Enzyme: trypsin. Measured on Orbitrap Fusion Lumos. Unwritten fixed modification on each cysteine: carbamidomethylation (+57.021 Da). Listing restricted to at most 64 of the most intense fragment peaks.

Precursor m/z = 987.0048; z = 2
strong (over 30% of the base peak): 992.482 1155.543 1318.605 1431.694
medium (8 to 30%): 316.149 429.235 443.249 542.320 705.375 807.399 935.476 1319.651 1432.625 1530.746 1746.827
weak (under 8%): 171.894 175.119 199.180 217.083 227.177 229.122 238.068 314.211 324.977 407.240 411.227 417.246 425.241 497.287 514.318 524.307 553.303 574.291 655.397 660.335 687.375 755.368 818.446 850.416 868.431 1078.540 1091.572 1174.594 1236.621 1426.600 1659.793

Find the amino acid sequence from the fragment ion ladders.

Precursor record: m/z 987.0048 | charge 2+ | neutral mass 1971.995 Da.

Beginning at water plus a proton (19.018), read the y ions from the C-terminus:
y1 175.119: +156.101 = R
y3 417.246: +242.127 = a gap that fits E + L/I, or K + N (order open)
y5 660.335: +243.089 = a gap that fits D + Q, or E + N, or G + W (order open)
y6 807.399: +147.064 = F
y8 992.482: +185.083 = a gap that fits A + N, or G + Q (order open)
y9 1155.543: +163.061 = Y
y10 1318.605: +163.062 = Y
y11 1431.694: +113.089 = L/I
y12 1530.746: +99.052 = V
y13 1659.793: +129.047 = E
y14 1746.827: +87.034 = S
End of the y ladder to MH+: 226.18 = possibly L/I + L/I

With a proton (1.007) as the starting point, the b ladder from the N-terminus reads:
b2 227.177: +226.170 = possibly L/I + L/I
b3 314.211: +87.034 = S
b4 443.249: +129.038 = E
b5 542.320: +99.071 = V
b6 655.397: +113.077 = L/I

Reading, N- to C-terminus: <gap 226.170>SEVLYY<gap 185.083>F<gap 243.089><gap 242.127>R (unresolved stretches are given as masses). Any L could be I.

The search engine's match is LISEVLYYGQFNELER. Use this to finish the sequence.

226.170 Da is LI, whose residues add up to 226.168.
185.083 Da is GQ, whose residues add up to 185.080.
243.089 Da is NE, whose residues add up to 243.086.
242.127 Da is LE, whose residues add up to 242.127.
The whole peptide comes to 1971.994 Da, against 1971.995 measured.

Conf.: 0.99
Matched peaks:
- 175.12: y1
- 199.18: a2
- 217.08: int(SE)
- 227.18: b2
- 314.21: b3
- 316.15: int(SEV)
- 417.25: y3
- 425.24: b4-H2O
- 429.24: int(ISEV)
- 443.25: b4
- 524.31: b5-H2O
- 542.32: b5
- 655.40: b6
- 660.34: y5
- 807.40: y6
- 992.48: y8
- 1155.54: y9
- 1318.61: y10
- 1431.69: y11
- 1530.75: y12
- 1659.79: y13
- 1746.83: y14